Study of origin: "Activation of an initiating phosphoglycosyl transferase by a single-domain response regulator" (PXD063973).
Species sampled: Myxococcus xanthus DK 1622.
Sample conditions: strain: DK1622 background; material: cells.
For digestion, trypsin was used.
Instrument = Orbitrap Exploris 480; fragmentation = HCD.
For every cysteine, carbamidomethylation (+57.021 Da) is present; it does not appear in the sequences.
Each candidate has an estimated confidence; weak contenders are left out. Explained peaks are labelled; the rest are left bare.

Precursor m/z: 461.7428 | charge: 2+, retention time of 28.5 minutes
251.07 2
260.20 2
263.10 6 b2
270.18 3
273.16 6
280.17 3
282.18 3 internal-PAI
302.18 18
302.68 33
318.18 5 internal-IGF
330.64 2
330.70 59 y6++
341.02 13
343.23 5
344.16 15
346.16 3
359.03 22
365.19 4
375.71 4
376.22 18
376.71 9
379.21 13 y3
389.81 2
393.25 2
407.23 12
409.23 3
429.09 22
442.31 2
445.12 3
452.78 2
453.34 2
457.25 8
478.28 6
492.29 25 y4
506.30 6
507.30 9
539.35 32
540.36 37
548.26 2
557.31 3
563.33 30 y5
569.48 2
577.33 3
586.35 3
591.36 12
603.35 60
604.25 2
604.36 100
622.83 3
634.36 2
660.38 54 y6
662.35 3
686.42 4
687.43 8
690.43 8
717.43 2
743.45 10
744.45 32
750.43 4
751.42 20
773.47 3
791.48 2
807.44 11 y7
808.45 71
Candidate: DFPAIGFR, firm
Chemical formula: C44H63N11O11
Precursor mass error: +0.2 ppm
Share of listed intensity explained: 23%
Protein's organism: Myxococcus xanthus
Observed mass: 921.471 Da